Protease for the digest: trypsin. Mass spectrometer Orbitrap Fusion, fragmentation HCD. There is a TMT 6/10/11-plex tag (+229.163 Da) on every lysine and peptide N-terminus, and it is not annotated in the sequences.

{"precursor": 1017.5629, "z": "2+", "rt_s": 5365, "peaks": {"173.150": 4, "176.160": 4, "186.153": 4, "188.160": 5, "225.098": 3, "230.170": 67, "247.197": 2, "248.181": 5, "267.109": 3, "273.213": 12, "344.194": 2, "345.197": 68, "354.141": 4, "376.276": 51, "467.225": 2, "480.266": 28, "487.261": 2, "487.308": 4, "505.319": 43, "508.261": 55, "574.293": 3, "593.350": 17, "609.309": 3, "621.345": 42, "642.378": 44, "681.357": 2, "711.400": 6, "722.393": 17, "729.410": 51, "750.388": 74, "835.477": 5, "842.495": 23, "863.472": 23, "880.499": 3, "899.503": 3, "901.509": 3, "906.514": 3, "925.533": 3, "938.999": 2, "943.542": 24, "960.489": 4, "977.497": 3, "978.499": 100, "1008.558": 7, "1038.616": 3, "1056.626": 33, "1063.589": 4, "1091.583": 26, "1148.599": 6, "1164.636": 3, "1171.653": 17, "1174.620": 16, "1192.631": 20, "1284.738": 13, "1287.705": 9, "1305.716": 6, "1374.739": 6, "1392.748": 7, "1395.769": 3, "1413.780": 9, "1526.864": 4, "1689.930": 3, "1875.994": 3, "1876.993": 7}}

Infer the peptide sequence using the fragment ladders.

The precursor's neutral mass is 2033.111 Da, given m/z 1017.5629 and charge 2+.

The y-ion series, read from the C-terminus, with a start of 19.018 (water plus a proton):
y1 376.276: +357.258 = K(+229.16)
y2 505.319: +129.043 = E
y3 642.378: +137.059 = H
y4 729.410: +87.032 = S
y5 842.495: +113.085 = L/I
y6 943.542: +101.047 = T
y7 1056.626: +113.084 = L/I
y8 1171.653: +115.027 = D
y9 1284.738: +113.085 = L/I
y10 1413.780: +129.042 = E
y11 1526.864: +113.084 = L/I
y12 1689.930: +163.066 = Y
From the final y ion to the whole peptide (MH+): 344.19 = D with the terminal +229.16

b series from the N-terminal end, starting value H+ (1.007):
b1 345.197: +344.190 = D with the terminal +229.16
b2 508.261: +163.064 = Y
b3 621.345: +113.084 = L/I
b4 750.388: +129.043 = E
b5 863.472: +113.084 = L/I
b6 978.499: +115.027 = D
b7 1091.583: +113.084 = L/I
b8 1192.631: +101.048 = T
b9 1305.716: +113.085 = L/I
b10 1392.748: +87.032 = S
Subtracting water and the last b ion from MH+: 623.36 = unidentified residues

The match is the peptide DYLELDLTLSHEK. Its calculated mass is 2033.109 Da. Caveat: nothing in these steps tells L from I.

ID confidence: 0.99
Marked peaks:
| m/z | ion |
|---|---|
| 978.499 | b6 |
| 750.388 | b4 |
| 345.197 | b1 |
| 230.170 | tag ion |
| 508.261 | b2 |
| 729.410 | y4 |
| 376.276 | y1 |
| 642.378 | y3 |
| 505.319 | y2 |
| 621.345 | b3 |
| 1056.626 | y7 |
| 480.266 | a2 |
| 1091.583 | b7 |
| 943.542 | y6 |
| 863.472 | b5 |
| 842.495 | y5 |
| 1192.631 | b8 |
| 1171.653 | y8 |
| 722.393 | a4 |
| 593.350 | a3 |
| 1174.620 | b8-H2O |
| 1284.738 | y9 |
| 1413.780 | y10 |
| 1287.705 | b9-H2O |
| 1392.748 | b10 |
| 1008.558 | precursor-H2O++ |
| 1374.739 | b10-H2O |
| 1305.716 | b9 |
| 711.400 | y4-H2O |
| 835.477 | a5 |
| 487.308 | y2-H2O |
| 1526.864 | y11 |
| 354.141 | int SHE |
| 1063.589 | a7 |
| 960.489 | b6-H2O |
| 267.109 | int HE |
| 225.098 | int SH |
| 1689.930 | y12 |
| 1038.616 | y7-H2O |
| 1395.769 | y10-H2O |
| 925.533 | y6-H2O |
| 1164.636 | a8 |
| 467.225 | int LSHE |